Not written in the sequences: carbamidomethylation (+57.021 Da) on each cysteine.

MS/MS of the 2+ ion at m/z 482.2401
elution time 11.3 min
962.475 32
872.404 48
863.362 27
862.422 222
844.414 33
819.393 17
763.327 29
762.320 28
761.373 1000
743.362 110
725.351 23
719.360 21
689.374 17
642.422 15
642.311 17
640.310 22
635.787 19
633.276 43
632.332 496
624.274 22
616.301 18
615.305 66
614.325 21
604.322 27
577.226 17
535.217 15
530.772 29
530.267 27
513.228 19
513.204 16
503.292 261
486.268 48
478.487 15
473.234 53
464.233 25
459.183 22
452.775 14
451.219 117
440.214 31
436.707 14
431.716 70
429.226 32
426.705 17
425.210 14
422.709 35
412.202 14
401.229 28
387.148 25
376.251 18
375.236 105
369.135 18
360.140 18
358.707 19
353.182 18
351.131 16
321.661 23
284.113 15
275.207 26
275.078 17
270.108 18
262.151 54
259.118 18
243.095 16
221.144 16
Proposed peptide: TTEEQISR (prob. 99%)
Precursor error: -1.3 ppm; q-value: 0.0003
Identified fragments: 262.151: y2, 375.236: y3, 503.292: y4, 632.332: y5, 761.373: y6, 862.422: y7, 431.716: y7++, 486.268: y4-NH3, 614.325: y5-H2O, 615.305: y5-NH3, 743.362: y6-H2O, 844.414: y7-H2O, 422.709: y7-H2O++, 473.234: p-H2O++, 360.140: internal TEE, 387.148: internal EEQ

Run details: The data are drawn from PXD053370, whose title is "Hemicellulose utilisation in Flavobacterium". The sample derives from Flavobacterium sp. F52. The sample: strain: DSM2064 (UW101); material: whole cells; medium: minimal A medium with xyloglucan. Cleaved with trypsin. Analysis was carried out on Orbitrap Fusion.